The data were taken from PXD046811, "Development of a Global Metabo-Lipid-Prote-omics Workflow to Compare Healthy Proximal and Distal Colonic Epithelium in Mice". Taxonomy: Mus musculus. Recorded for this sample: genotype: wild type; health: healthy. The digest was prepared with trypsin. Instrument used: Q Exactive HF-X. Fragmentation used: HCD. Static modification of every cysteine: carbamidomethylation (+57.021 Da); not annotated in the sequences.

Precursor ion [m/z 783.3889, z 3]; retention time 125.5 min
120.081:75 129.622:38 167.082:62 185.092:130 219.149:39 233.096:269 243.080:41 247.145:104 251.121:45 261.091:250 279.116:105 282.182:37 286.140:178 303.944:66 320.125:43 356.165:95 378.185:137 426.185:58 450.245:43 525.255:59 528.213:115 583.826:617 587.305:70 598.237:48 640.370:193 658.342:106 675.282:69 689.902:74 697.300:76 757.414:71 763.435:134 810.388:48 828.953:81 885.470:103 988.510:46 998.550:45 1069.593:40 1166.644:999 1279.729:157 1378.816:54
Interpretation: unassigned